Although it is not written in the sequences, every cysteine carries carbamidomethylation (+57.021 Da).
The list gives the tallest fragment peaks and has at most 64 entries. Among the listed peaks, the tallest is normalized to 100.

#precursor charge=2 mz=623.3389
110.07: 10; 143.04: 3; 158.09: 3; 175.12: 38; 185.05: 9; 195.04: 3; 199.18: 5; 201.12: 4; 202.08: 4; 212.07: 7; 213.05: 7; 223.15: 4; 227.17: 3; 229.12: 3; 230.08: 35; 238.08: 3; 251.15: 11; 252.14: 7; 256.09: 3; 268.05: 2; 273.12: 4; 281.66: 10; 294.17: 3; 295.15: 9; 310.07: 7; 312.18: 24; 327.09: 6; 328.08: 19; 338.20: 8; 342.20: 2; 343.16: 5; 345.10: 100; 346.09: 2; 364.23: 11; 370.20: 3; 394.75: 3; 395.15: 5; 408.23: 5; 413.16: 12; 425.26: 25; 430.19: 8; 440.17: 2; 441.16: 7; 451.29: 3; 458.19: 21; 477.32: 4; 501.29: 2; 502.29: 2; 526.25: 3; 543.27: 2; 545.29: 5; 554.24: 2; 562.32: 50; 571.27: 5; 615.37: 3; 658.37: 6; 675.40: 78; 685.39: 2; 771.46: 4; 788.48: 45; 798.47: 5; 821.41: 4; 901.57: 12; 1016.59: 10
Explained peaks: 175.12 is y1, 312.18 is y2, 425.26 is y3, 562.32 is y4, 675.40 is y5, 338.20 is y5^2, 788.48 is y6, 394.75 is y6^2, 901.57 is y7, 451.29 is y7^2, 1016.59 is y8, 230.08 is b2, 345.10 is b3, 458.19 is b4, 571.27 is b5, 821.41 is b7, 158.09 is y1-NH3, 294.17 is y2-H2O, 295.15 is y2-NH3, 408.23 is y3-NH3, 545.29 is y4-NH3, 658.37 is y5-NH3, 771.46 is y6-NH3, 212.07 is b2-H2O, 213.05 is b2-NH3, 327.09 is b3-H2O, 328.08 is b3-NH3, 440.17 is b4-H2O, 441.16 is b4-NH3, 554.24 is b5-NH3, 202.08 is a2, 430.19 is a4, 543.27 is a5, 199.18 is int. LI-CO, 201.12 is int. DL-CO, 223.15 is int. LH-CO, 227.17 is int. LI, 229.12 is int. DL, 251.15 is int. LH, 342.20 is int. DLI, 343.16 is int. NDL, 364.23 is int. ILH, 477.32 is int. LILH, 501.29 is int. LHLH, 110.07 is imm(H)
Plausible peptides:
1. DNDLILHLHR, probability 99%
Modifications: none
Monoisotopic mass: 1244.6626 Da
Matched intensity: 88%
Bonds covered: 8 of 9
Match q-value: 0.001
Protein: Ribulose bisphosphate carboxylase large chain (rbcL, Q9TK52)
Species: Phaeodactylum tricornutum
Precursor neutral mass: 1244.663 Da

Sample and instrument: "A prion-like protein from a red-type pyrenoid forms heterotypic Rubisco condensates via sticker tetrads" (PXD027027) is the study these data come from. The sample is from Phaeodactylum tricornutum CCAP 1055/1. Co-immunoprecipitation of Rubisco from the diatom Phaeodactylum tricornutum was used to identify Rubisco-interacting proteins that could scaffold the pyrenoid, leading to the linker protein PYCO1. Pull-downs with an anti-Rubisco large subunit antibody were done with or without prior in vivo crosslinking with DSP to capture transient interactions. Experimental condition: strain: CCAP 1055/1; material: cells, soluble lysate fraction; extract: anti-Rubisco co-immunoprecipitation; treatment: DSP crosslinking. Proteins were proteolysed with trypsin. Measured on Q Exactive (HCD).